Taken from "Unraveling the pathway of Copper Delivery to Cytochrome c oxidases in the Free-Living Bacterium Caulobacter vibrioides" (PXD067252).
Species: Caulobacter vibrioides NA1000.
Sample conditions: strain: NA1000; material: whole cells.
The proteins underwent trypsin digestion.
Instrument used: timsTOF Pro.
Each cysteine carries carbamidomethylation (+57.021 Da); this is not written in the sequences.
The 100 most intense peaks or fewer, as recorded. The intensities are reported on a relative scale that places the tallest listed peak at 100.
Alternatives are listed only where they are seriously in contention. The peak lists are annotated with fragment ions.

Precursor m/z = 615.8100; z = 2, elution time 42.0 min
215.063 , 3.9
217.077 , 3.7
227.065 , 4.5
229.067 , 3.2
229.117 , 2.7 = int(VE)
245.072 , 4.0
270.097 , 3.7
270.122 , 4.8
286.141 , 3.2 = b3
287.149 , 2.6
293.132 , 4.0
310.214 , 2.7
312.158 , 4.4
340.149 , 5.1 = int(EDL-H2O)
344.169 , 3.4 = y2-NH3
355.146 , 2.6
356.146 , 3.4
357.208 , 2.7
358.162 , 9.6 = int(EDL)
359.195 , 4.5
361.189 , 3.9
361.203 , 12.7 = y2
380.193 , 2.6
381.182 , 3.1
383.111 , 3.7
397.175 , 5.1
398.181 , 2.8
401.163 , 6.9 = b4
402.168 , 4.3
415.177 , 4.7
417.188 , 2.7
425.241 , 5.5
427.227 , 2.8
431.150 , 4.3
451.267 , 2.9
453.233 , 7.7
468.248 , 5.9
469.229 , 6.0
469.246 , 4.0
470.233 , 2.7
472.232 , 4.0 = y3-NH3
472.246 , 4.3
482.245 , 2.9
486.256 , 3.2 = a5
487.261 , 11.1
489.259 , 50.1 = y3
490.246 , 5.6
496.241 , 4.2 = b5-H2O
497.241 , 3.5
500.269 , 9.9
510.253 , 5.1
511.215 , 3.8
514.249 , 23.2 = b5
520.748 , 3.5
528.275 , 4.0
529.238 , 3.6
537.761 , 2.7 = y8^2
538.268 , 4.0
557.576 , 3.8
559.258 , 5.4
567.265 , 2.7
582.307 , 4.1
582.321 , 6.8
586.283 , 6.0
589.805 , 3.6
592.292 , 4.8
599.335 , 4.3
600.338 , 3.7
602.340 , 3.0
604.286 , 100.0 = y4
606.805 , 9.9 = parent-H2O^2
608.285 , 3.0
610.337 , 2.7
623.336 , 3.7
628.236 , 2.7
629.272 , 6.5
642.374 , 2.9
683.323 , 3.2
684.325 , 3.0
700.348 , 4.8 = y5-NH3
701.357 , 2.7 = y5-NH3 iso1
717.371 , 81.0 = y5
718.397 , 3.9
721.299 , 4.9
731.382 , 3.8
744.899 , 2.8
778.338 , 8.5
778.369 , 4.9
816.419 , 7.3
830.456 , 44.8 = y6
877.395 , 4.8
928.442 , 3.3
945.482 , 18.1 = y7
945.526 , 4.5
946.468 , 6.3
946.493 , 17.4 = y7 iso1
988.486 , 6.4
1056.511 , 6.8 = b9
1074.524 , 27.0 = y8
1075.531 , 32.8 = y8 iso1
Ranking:
#1 GVEDLLDQWR | secure, 99%
Molecular formula: C54H83N15O18
Calculated monoisotopic mass: 1229.6041 Da
Backbone bonds with an ion: 8 of 9
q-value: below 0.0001
Protein match: FkbM methyltransferase family protein (CCNA_01165, A0A0H3C7G3)
Organism: Caulobacter vibrioides